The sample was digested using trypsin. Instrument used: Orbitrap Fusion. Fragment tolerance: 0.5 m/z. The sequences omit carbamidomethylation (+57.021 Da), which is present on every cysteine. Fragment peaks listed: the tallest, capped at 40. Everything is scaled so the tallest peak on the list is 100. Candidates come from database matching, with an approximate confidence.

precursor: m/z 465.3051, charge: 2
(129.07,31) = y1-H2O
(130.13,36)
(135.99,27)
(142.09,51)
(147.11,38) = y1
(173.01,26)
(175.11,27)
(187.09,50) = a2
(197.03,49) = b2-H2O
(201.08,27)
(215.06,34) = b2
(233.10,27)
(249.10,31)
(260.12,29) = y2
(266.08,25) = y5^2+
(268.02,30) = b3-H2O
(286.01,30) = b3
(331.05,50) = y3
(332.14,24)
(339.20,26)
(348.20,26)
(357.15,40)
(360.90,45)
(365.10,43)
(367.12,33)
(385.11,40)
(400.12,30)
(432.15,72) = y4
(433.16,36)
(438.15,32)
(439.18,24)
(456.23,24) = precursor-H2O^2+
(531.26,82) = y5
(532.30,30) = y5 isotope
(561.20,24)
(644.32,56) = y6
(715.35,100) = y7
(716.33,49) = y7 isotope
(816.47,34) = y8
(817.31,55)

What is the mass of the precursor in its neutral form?
(m/z − 1.00728) × 2 = 928.596 Da.

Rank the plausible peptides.
  LTAIVTALK, 99%

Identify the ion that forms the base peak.
At m/z 715.35: y7, corresponding to the last 7 residues (AIVTALK), charge 1+.

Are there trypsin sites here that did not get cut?
Missed sites: 0.

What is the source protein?
Histone deacetylase superfamily (Tery_4185, Q10X35), residues 26 to 34.